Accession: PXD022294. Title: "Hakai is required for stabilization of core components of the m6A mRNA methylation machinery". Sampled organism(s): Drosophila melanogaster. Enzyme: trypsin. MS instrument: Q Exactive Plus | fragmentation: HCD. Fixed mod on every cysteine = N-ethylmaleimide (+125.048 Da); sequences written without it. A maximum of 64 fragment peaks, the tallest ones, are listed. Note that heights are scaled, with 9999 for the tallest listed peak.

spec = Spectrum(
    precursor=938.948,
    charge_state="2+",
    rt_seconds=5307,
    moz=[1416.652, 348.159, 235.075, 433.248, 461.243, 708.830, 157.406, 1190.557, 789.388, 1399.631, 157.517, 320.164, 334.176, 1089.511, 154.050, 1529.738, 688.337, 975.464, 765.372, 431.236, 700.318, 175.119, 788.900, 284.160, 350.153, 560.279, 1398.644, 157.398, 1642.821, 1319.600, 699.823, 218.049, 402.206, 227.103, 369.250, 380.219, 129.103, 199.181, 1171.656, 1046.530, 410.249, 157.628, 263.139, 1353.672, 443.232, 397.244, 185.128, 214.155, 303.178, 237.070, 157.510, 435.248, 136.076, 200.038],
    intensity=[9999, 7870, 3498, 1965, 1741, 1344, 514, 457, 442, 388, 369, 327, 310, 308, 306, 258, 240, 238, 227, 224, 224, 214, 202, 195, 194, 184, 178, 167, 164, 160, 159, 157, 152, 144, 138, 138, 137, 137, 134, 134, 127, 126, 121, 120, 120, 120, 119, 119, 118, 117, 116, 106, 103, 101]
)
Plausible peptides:
  SM[+15.9949]LIPETNWTQEQQR	firm
Residues whose order the peaks leave open: S1-M2
Explained peaks: 175.12 y1, 227.10 int(PE), 235.08 b2, 284.16 b3-CH4SO, 303.18 y2, 320.16 a3, 348.16 b3, 397.24 b4-CH4SO, 431.24 y3, 433.25 a4, 443.23 b4-H2O, 461.24 b4, 560.28 y4, 688.34 y5, 699.82 y11-H2O++, 700.32 y11-NH3++, 708.83 y11++, 765.37 y12++, 789.39 y6, 975.46 y7, 1089.51 y8, 1190.56 y9, 1319.60 y10, 1398.64 y11-H2O, 1399.63 y11-NH3, 1416.65 y11, 1529.74 y12, 1642.82 y13